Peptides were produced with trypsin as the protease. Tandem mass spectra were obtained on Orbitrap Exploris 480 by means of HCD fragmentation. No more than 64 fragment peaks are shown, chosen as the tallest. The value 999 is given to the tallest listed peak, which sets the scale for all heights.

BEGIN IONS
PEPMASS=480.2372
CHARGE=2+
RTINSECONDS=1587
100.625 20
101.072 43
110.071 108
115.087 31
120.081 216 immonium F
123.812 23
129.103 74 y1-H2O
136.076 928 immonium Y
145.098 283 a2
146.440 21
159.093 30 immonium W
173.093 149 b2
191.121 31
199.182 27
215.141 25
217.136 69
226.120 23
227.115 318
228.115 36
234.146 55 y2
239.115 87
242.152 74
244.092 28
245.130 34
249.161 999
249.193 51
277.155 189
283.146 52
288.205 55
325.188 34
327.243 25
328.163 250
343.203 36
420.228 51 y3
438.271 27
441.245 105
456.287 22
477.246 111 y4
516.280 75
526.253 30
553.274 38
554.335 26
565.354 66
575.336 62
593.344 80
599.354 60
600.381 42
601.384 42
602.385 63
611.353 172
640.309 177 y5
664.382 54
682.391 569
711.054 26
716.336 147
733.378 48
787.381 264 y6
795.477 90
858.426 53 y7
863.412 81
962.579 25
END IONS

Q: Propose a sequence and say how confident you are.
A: TAFYGWSK
Reliability: confident

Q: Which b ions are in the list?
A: b2.

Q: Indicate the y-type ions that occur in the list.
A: y2, y3, y4, y5, y6 and y7.

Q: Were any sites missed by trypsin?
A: There are none.

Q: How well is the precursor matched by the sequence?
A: The theoretical m/z is 480.2347, which gives an error of +5.2 ppm.